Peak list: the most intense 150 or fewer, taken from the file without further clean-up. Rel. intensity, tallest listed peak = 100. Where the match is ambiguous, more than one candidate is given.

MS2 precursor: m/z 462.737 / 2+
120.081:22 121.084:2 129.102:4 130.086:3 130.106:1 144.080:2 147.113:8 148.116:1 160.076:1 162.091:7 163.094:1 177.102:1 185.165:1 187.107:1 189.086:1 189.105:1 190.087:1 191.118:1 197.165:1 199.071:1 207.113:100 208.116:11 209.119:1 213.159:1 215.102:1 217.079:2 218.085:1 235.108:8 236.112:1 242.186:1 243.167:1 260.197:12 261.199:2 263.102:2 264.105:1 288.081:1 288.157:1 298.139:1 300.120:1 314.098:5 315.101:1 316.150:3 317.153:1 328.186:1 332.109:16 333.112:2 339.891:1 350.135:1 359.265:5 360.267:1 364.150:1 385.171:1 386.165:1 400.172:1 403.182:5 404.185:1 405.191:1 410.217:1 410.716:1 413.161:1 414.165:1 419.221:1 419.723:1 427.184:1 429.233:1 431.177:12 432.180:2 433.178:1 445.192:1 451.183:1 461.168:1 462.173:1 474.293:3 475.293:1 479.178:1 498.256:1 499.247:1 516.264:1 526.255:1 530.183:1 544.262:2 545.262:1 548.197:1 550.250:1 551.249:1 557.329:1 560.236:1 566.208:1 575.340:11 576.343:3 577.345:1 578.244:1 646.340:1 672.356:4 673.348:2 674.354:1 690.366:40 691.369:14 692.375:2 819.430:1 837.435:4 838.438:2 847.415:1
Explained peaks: y1 +K (147.11), y2 +L (260.20), y3 +V (359.27), y4 +D (474.29), y5 +T (575.34), y6 +D (690.37), y7 +F (837.44), y7++ (419.22), b2 +SF (235.11), b3 +D (350.14), b4 +T (451.18), b5 +D (566.21), y1-H2O (129.10), y1-NH3 (130.09), y2-H2O (242.19), y2-NH3 (243.17), y5-H2O (557.33), y6-H2O (672.36), y7-H2O (819.43), y7-H2O++ (410.22), b5-H2O (548.20), a2 (207.11), int(VL-CO) (185.17), int(DV-CO) (187.11), int(VL) (213.16), int(DV) (215.10), int(FD) (263.10), int(TDV-H2O) (298.14), int(DTD-H2O) (314.10), int(TDV) (316.15), int(DVL) (328.19), int(DTD) (332.11), int(FDT) (364.15), int(TDVL) (429.23), int(DTDV) (431.18), int(FDTD) (479.18), Imm-F (120.08), Imm-F isotope (121.08), y1-H2O isotope (130.11), y1 isotope (148.12), a2 isotope (208.12), a2 2nd isotope (209.12), b2 isotope (236.11), y2 isotope (261.20), int(FD) isotope (264.11), int(DTD-H2O) isotope (315.10), int(TDV) isotope (317.15), int(DTD) isotope (333.11), y3 isotope (360.27), y7-H2O++ isotope (410.72), y7++ isotope (419.72), int(DTDV) isotope (432.18), y4 isotope (475.29), y5 isotope (576.34), y5 2nd isotope (577.35), y6 isotope (691.37), y6 2nd isotope (692.38), y7 isotope (838.44)
Proposed sequence: SFDTDVLK
Est. probability: 99%
Calculated mass: 923.4600 Da | Intensity explained: 90% | Backbone bonds with an ion: 7 of 7 | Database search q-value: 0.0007 | Species: Escherichia coli | Observed mass: 923.459 Da | Termini: one end was not made by the enzyme | Stretches of unproven order: none

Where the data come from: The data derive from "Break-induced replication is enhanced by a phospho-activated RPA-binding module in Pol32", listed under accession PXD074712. Species in the dataset: Escherichia coli and Saccharomyces cerevisiae. The study asks whether the Pol32 subunit of DNA polymerase delta contains a phosphorylation-regulated RPA-binding module that promotes break-induced replication. Recombinant Trx-Pol32 RBM fusion protein, expressed in E. coli, was phosphorylated in vitro by different TAP-tagged yeast kinases. Phosphorylation sites were then mapped by mass spectrometry. Sample conditions: material: recombinant Trx-Pol32 RBM (aa 248-264) fusion protein expressed in E. coli; treatment: in vitro kinase reaction with TAP-tagged Rim11. Digestion of the proteins employed trypsin. Measured on Orbitrap Exploris 480 (HCD).